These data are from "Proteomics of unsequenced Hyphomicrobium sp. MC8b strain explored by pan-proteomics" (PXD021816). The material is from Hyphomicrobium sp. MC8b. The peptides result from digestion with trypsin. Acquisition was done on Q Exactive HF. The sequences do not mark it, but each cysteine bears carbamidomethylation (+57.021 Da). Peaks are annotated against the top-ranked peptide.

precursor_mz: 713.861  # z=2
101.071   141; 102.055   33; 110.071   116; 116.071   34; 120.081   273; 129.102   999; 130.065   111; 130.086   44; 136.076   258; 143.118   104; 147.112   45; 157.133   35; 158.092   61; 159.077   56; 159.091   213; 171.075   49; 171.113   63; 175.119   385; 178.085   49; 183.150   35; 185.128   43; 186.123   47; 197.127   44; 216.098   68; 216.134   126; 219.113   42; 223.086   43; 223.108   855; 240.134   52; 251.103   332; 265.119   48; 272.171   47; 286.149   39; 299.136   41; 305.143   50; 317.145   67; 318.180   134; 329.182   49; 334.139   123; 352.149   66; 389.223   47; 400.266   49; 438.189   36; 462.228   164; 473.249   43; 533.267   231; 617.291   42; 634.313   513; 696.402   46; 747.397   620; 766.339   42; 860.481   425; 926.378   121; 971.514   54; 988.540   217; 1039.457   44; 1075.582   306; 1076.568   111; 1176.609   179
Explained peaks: 175.119 y1, 462.228 y4, 533.267 y5, 634.313 y6, 747.397 y7, 860.481 y8, 988.540 y9, 1176.609 y11, 251.103 b2, 352.149 b3, 158.092 y1-NH3, 286.149 y2-H2O, 617.291 y6-NH3, 971.514 y9-NH3, 334.139 b3-H2O, 223.108 a2, 159.077 int. GT, 216.098 int. SQ, 265.119 int. YT, 299.136 int. TSQ-H2O, 317.145 int. TSQ, 329.182 int. SQL, 101.071 immonium Q, 102.055 immonium E, 136.076 immonium Y
Call: SYTSQLLTAGTER
Reliability: high, 99%
Mods: none
Theoretical neutral mass: 1425.7100 Da
Matched intensity: 58%
Bonds covered: 9 of 12
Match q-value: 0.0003
Protein match: Phosphoribosyl-ATP pyrophosphatase (hisE, A0A1I7NSE1)
Location: 25-37
Observed mass: 1425.707 Da
Order taken from the database: S1-Y2, G10-E12